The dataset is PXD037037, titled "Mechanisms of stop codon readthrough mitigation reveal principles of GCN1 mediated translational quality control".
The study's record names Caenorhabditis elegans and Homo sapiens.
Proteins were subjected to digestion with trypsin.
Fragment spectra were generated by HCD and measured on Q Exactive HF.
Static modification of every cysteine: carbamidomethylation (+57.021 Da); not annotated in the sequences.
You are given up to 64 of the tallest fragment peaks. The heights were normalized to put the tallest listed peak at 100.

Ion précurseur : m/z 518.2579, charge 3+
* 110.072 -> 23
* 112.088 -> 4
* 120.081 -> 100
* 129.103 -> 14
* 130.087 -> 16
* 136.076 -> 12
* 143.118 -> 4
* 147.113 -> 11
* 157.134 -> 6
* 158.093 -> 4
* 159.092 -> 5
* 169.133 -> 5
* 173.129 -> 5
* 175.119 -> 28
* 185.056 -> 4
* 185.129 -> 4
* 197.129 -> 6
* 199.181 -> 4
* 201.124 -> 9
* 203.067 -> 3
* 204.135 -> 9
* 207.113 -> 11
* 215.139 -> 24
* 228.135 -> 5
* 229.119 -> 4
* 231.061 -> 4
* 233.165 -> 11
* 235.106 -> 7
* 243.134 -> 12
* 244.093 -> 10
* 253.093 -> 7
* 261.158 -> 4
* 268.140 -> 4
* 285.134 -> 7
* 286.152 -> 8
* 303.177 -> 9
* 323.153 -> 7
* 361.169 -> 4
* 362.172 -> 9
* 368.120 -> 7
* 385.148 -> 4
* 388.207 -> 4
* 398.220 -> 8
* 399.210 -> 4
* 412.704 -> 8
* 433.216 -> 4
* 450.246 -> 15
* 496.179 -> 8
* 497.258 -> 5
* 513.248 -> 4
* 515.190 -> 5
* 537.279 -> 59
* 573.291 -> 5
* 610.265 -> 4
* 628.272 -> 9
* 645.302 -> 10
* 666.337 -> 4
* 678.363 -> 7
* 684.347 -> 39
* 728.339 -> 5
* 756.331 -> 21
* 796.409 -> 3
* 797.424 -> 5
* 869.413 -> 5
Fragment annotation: 175.119 is y1 +R; 303.177 is y2 +Q; 450.246 is y3 +F; 537.279 is y4 +S; 684.347 is y5 +F; 797.424 is y6 +L; 261.158 is b2 +LF; 398.220 is b3 +H; 513.248 is b4 +D; 628.272 is b5 +D; 756.331 is b6 +Q; 869.413 is b7 +L; 158.093 is y1-NH3; 286.152 is y2-NH3; 433.216 is y3-NH3; 666.337 is y5-H2O; 610.265 is b5-H2O; 233.165 is a2; 728.339 is a6; 203.067 is internal DD-CO; 207.113 is internal FS-CO; 231.061 is internal DD; 235.106 is internal FS; 244.093 is internal DQ; 253.093 is internal HD; 285.134 is internal FH; 368.120 is internal HDD; 496.179 is internal HDDQ; 515.190 is internal FHDD; 110.072 is imm(H); 112.088 is imm(R-NH3); 120.081 is imm(F)
Proposed sequence: LFHDDQLFSFQR
Match confidence: firm
Modified residues: none
Chemical formula: C72H101N19O20
Monoisotopic mass: 1551.7470 Da
Backbone bonds with an ion: 10 of 11
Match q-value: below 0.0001
From protein: CAF1B/HIR1 beta-propeller domain-containing protein (chaf-2, Q95XL8)
Protein positions: 241-252